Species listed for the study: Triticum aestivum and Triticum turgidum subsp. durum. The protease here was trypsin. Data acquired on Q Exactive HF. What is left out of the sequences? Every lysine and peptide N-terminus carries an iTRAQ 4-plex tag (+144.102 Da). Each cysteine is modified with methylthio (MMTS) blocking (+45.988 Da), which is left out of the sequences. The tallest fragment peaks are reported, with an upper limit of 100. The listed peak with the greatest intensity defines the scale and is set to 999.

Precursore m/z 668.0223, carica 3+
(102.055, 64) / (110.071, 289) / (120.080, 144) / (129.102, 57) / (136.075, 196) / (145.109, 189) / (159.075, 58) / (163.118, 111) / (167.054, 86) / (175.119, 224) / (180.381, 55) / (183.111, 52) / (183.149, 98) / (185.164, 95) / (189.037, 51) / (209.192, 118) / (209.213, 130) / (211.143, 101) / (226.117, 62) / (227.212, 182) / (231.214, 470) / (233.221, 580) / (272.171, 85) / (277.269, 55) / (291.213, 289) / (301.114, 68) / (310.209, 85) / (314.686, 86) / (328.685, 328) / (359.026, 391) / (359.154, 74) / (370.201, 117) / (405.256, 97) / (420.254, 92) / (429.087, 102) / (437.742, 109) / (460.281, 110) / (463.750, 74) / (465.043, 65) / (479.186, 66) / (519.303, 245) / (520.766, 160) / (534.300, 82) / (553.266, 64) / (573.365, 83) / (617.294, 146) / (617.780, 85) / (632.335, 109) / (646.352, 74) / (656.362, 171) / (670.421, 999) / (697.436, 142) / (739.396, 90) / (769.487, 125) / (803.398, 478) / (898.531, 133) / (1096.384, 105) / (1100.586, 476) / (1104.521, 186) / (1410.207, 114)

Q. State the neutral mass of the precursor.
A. 2001.045 Da, i.e. (m/z − 1.00728) × 3.

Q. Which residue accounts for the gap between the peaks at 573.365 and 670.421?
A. Gap: 97.056 | Match: proline (P) | Residue mass: 97.053

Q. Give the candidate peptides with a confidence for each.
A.
  FLNHM[Oxidation]VSDEVPLVVSR: secure, 99%

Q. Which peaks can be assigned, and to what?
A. 175.119 y1, 460.281 y4, 573.365 y5, 670.421 y6, 769.487 y7, 898.531 y8, 1100.586 y10, 405.256 b2, 519.303 b3, 656.362 b4, 328.685 b4^2, 803.398 b5, 1104.521 b8, 617.294 b9^2, 739.396 b5-CH4SO, 183.149 internal-PL-CO, 211.143 internal-PL, 310.209 internal-VPL, 102.055 imm(E), 110.071 imm(H), 120.080 imm(F), 145.109 tag ion

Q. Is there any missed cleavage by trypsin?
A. None.

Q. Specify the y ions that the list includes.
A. y1, y4, y5, y6, y7, y8 and y10.

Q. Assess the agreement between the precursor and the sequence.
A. Referenced to the computed m/z of 668.0231, the error is -1.2 ppm.

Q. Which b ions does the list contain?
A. b2, b3, b4, b5, b8 and b9.